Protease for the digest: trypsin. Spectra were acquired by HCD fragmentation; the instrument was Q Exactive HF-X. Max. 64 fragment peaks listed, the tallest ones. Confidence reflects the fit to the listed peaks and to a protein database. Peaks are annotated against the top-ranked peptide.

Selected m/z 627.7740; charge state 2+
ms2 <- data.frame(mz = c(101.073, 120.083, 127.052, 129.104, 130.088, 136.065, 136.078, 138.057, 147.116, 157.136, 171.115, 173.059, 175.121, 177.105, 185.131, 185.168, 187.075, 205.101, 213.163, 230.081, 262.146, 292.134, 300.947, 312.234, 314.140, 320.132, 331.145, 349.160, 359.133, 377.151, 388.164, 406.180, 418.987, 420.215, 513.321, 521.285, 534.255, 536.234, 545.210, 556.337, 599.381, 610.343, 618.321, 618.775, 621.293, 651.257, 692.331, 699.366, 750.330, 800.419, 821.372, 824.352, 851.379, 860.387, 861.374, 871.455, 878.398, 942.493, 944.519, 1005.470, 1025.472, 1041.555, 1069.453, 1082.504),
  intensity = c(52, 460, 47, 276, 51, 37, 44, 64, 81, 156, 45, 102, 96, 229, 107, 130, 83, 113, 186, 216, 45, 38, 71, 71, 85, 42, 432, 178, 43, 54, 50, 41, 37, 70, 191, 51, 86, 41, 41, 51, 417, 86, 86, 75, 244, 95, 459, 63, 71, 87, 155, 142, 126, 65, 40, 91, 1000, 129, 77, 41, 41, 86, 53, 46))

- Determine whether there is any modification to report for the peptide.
  No reportable modification.

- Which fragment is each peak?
  147.12 → y1
262.15 → y2
420.22 → y4
534.26 → y5
621.29 → y6
692.33 → y7
821.37 → y8
878.40 → y9
1025.47 → y10
173.06 → b2
230.08 → b3
377.15 → b4
129.10 → y1-H2O
130.09 → y1-NH3
860.39 → y9-H2O
861.37 → y9-NH3
545.21 → b6-H2O
618.78 → p-H2O^2
120.08 → imm. F

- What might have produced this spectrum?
  GDGFGEASNASDK, firm